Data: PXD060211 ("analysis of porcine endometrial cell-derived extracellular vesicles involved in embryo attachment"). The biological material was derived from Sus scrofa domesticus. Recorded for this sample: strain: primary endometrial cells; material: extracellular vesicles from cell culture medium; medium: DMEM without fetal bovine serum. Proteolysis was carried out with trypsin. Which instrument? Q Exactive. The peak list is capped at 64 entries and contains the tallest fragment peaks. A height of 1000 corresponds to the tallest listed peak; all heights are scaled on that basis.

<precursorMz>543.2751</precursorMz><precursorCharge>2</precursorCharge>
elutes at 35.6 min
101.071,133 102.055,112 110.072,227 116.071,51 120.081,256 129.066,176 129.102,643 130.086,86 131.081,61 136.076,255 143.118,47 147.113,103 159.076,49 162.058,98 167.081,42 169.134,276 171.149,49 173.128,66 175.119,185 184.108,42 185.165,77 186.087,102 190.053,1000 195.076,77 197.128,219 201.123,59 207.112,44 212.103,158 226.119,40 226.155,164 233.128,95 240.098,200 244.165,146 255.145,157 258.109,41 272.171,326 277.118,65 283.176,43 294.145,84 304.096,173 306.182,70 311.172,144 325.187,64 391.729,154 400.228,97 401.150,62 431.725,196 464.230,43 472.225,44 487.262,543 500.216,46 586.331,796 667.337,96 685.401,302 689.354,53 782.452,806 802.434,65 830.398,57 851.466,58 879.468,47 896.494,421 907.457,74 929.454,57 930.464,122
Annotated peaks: 175.119 [y1]; 272.171 [y2]; 400.228 [y3]; 487.262 [y4]; 586.331 [y5]; 685.401 [y6]; 782.452 [y7]; 391.729 [y7 2+]; 896.494 [y8]; 190.053 [b1]; 304.096 [b2]; 401.150 [b3]; 500.216 [b4]; 255.145 [y2-NH3]; 879.468 [y8-NH3]; 240.098 [b2-CH4SO]; 162.058 [a1]; 472.225 [a4]; 169.134 [PV-CO internal]; 184.108 [NP-CO internal]; 197.128 [PV internal]; 212.103 [NP internal]; 226.119 [QP internal]; 311.172 [NPV internal]; 101.071 [imm. Q]
Peptide: (ac)-M(ox)NPVVSQPR [very strong]
PTMs: acetylation on the N-terminus and oxidation on M1 | Monoisotopic mass: 1084.5335 Da | Error: +1.9 ppm | Bonds covered: 8 of 8